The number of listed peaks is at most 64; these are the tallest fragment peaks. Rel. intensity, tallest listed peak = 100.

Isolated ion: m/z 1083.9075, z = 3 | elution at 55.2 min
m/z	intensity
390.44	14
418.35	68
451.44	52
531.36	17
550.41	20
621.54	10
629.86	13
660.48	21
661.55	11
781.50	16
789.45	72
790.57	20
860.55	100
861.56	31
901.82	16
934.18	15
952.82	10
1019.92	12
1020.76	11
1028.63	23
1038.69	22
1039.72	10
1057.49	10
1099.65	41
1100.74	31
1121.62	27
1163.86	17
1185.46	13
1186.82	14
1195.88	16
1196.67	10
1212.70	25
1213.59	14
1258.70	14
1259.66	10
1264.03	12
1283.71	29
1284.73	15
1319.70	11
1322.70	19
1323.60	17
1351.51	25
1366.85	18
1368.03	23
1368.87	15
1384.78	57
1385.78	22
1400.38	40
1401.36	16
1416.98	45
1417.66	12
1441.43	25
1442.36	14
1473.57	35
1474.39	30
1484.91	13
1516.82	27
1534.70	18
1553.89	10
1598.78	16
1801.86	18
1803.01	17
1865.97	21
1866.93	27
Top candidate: [iTRAQ8plex]-IIEEAPAAIATPAVFEHM[Oxidation]EQC[Carbamidomethyl]AVK[iTRAQ8plex], confident
Mods: an iTRAQ 8-plex tag on the N-terminus, oxidation on M18, carbamidomethylation on C21 and an iTRAQ 8-plex tag on K24; Molecular formula: C130[13C]14H233N35[15N]2O43S2; Precursor mass error: -0.9 ppm; Protein: Acetyl-CoA carboxylase 1 (Acaca, P11497); Position in protein: 386-409
Fragment matches: 860.55 (b_5), 789.45 (b_4), 418.35 (b_1), 1384.78 (b_11), 451.44 (y_1), 1416.98 (y_23++), 1099.65 (b_8), 1400.38 (b_23++), 861.56 (b_5 M+1), 1100.74 (b_8 M+1), 1283.71 (b_10), 1866.93 (y_13 M+1), 1212.70 (b_9), 1028.63 (b_7), 1038.69 (y_6), 1385.78 (b_11 M+1), 660.48 (b_3), 1865.97 (y_13), 790.57 (b_4 M+1), 550.41 (y_2), 1322.70 (y_8), 1366.85 (b_11-H2O), 1323.60 (y_8 M+1), 531.36 (b_2), 1195.88 (y_19++), 781.50 (y_4), 1598.78 (y_10), 1284.73 (b_10 M+1), 1186.82 (y_19-H2O++), 1213.59 (b_9 M+1), 1019.92 (y_15++), 661.55 (b_3 M+1), 1039.72 (y_6 M+1), 621.54 (y_3)

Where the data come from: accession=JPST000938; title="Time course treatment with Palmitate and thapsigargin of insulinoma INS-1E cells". Origin (species): Rattus rattus. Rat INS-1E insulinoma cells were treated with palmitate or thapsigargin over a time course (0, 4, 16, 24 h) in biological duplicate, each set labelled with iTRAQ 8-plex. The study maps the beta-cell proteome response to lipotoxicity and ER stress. The sample: material: INS-1E insulinoma cells; strain: INS-1E. The peptides come from proteins digested with trypsin. Data were collected with CID fragmentation on LTQ Orbitrap Velos. Fragment tolerance: 0.5 m/z.